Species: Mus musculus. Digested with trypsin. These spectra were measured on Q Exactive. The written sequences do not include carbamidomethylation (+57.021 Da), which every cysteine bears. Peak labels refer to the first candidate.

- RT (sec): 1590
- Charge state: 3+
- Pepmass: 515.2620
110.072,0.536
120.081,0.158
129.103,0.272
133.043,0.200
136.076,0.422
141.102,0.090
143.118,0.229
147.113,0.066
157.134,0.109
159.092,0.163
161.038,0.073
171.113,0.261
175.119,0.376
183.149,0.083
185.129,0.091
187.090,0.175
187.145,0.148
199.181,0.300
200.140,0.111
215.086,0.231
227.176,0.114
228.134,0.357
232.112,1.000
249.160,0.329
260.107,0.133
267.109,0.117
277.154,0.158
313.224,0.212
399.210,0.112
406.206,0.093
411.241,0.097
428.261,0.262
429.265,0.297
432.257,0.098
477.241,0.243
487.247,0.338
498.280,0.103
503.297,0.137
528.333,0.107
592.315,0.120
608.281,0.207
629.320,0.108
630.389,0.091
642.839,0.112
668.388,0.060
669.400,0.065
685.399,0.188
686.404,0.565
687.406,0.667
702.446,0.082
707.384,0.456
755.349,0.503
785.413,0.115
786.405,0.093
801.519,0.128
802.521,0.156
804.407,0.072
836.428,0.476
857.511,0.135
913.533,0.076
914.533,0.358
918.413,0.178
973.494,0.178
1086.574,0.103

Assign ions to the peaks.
[(175.12, "y1 +R"), (432.26, "y4 +ASV"), (503.30, "y5 +A"), (707.38, "y7 +GF"), (836.43, "y8 +E"), (973.49, "y9 +H"), (487.25, "y9^2+"), (1086.57, "y10 +L"), (592.32, "y11^2+ +P"), (642.84, "y12^2+ +T"), (260.11, "b2 +CV"), (133.04, "a1"), (232.11, "a2"), (110.07, "imm. H"), (120.08, "imm. F")]

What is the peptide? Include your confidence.
* CVTPLHEGFAASVR (99%)

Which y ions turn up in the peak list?
y1, y4, y5, y7, y8, y9, y10, y11 and y12.

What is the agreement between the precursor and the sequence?
The deviation from the calculated m/z of 515.2610 is +1.9 ppm.